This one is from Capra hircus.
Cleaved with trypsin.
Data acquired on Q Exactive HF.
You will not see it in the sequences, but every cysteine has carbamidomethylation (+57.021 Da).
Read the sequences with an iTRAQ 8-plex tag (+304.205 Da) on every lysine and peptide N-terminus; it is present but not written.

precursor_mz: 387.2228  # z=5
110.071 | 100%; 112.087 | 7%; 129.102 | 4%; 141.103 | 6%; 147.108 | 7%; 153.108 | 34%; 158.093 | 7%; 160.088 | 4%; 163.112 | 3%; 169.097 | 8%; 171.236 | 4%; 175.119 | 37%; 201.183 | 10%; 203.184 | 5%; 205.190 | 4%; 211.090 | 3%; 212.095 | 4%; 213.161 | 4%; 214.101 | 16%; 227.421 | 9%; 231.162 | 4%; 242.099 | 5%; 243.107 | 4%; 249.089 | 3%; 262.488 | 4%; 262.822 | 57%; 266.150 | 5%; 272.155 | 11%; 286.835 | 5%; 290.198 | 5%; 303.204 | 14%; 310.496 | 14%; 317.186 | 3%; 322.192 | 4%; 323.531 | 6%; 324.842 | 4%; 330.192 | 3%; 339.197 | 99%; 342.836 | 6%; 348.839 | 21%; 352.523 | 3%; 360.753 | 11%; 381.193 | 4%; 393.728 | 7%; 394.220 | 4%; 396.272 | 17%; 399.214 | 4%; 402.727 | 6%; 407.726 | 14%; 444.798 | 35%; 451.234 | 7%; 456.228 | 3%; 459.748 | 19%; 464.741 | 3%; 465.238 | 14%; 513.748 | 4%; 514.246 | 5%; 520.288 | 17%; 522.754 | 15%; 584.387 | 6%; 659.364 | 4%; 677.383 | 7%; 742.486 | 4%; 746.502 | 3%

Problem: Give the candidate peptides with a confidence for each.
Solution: RTDHDDPALKR, 0.98

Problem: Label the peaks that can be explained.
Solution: 110.071 (Imm-H), 112.087 (Imm-R-NH3), 141.103 (int PA-CO), 158.093 (y1-NH3), 169.097 (int PA), 175.119 (y1), 231.162 (b1++), 272.155 (b4+++), 310.496 (b5+++), 330.192 (b3-H2O++), 339.197 (b3++), 348.839 (b6+++), 360.753 (y3++), 381.193 (b7+++), 396.272 (y4++), 399.214 (b4-NH3++), 407.726 (b4++), 444.798 (y5++), 456.228 (b5-H2O++), 465.238 (b5++), 513.748 (b6-H2O++), 514.246 (b6-NH3++), 522.754 (b6++), 677.383 (b3)

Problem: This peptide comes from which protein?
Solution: Ig-like domain-containing protein (A0A8C2NYJ2), residues 916 to 926; the same sequence is also encoded elsewhere (other genes: 1).